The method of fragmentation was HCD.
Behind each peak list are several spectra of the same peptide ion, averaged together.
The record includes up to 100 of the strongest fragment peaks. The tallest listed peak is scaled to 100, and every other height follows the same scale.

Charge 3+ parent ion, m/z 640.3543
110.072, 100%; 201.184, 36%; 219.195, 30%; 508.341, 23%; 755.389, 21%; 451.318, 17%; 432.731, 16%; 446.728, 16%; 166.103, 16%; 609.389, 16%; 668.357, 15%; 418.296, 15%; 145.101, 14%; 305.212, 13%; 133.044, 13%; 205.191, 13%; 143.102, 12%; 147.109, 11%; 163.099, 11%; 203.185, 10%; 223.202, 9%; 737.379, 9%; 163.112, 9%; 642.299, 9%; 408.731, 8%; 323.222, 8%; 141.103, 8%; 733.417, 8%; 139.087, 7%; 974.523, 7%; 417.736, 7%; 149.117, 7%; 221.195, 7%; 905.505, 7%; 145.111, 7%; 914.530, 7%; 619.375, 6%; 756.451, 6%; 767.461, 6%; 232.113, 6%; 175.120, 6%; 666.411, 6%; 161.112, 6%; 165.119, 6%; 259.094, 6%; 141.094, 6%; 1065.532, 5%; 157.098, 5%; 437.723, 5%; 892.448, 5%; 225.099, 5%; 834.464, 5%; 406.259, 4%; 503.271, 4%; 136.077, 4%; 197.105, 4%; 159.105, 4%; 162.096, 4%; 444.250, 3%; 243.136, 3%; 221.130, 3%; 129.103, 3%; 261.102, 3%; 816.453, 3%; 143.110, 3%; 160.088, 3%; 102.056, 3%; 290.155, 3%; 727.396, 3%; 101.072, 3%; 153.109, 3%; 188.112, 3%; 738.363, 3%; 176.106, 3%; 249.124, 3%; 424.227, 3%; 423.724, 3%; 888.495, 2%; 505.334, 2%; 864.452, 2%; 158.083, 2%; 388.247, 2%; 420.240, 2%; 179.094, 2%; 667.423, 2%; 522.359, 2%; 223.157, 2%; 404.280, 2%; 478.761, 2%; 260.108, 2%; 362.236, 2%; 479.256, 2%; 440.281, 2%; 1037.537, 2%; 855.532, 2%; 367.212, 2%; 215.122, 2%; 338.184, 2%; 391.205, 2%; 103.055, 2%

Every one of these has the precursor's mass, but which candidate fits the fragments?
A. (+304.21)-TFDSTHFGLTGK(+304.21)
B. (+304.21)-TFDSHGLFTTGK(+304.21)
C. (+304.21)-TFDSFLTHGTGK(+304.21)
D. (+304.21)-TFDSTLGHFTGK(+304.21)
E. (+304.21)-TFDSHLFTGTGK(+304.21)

Candidate E. b and y ions that find a matching peak: 6 for A, 8 for B, 7 for C, 7 for D and 12 for E.

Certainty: 99%
Interpreted peaks:
451.318  y1 +K(+304.21)
508.341  y2 +G
609.389  y3 +T
666.411  y4 +G
767.461  y5 +T
914.530  y6 +F
406.259  b1 +(+304.21)-T
668.357  b3 +FD
755.389  b4 +S
892.448  b5 +H
446.728  b5²⁺
503.271  b6²⁺ +L
737.379  b4-H2O
437.723  b5-H2O²⁺
727.396  a4
864.452  a5
338.184  internal SHL
110.072  imm(H)
305.212  whole tag
667.423  y4 iso1